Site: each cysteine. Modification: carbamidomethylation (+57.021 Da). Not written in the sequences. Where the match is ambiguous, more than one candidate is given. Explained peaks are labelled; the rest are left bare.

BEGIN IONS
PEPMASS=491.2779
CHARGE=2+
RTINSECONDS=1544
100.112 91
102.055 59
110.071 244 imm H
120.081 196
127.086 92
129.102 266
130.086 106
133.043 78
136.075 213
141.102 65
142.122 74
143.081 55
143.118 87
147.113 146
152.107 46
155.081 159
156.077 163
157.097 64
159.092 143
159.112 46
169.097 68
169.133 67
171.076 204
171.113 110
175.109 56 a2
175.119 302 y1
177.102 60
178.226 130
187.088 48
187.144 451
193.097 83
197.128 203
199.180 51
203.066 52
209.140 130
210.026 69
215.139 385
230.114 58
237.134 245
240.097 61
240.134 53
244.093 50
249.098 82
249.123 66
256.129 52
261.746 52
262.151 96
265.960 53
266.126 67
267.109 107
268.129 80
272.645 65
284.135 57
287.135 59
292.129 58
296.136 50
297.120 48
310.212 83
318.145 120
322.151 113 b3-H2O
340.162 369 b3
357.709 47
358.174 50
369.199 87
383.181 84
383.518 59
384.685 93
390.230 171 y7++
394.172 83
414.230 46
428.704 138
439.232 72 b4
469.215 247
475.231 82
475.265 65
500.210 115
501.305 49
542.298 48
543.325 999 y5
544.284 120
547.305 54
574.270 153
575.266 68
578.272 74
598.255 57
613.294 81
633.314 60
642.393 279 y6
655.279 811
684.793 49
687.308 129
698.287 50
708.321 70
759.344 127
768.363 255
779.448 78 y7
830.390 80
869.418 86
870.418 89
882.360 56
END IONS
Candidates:
  TTHVPTLGR: very likely, 95%
Elemental formula: C42H72N14O13
Calculated monoisotopic mass: 980.5403 Da
Share of listed intensity explained: 22%
Backbone bonds with an ion: 4 of 8
Source protein: Laminin subunit alpha-5 (LAMA5, O15230)
Organism: Homo sapiens

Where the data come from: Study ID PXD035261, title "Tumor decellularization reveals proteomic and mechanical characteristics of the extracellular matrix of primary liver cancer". Material from Homo sapiens was analysed. The proteins had been digested by trypsin. Instrument: Orbitrap Fusion Lumos, HCD.